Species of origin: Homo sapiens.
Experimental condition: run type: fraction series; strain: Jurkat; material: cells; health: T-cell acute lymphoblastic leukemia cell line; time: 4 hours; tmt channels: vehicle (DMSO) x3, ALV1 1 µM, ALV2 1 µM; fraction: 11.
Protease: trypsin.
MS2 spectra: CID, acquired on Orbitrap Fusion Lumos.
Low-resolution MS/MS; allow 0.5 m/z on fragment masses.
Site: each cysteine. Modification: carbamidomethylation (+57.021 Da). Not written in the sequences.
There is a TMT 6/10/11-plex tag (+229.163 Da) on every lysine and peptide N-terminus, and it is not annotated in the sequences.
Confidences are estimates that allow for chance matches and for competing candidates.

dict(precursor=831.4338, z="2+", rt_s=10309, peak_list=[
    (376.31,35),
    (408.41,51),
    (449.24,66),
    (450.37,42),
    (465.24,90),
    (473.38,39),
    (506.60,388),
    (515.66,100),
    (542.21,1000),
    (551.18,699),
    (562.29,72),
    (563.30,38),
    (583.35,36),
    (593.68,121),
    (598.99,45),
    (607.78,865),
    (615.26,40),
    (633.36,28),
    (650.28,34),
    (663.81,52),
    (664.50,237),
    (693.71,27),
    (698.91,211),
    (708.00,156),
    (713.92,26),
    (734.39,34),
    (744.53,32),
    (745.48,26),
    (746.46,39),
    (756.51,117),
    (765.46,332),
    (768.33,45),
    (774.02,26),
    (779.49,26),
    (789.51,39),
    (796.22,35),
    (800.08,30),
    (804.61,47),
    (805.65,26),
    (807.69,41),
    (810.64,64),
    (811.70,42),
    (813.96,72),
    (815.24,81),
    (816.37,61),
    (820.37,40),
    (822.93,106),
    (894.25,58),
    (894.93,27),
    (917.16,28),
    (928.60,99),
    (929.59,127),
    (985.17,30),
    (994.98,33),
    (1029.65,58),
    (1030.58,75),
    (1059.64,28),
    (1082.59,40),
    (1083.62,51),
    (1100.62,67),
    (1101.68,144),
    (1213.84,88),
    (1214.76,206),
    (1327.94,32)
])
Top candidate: FHTEALTALLSDD [0.99]
Modifications: only the fixed ones
Formula: C71[13C]4H117N16[15N]O25
Calculated mass: 1660.8511 Da
Bond coverage: 5 of 12
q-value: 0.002
Species: Homo sapiens
Neutral mass: 1660.853 Da
Cleavage: one end was not made by the enzyme
Fragment annotation:
m/z 449.24: y4
m/z 562.29: y5
m/z 633.36: y6
m/z 734.39: y7
m/z 744.53: b4
m/z 928.60: b6
m/z 1029.65: b7
m/z 1100.62: b8
m/z 551.18: b8^2+
m/z 1213.84: b9
m/z 607.78: b9^2+
m/z 1082.59: b8-18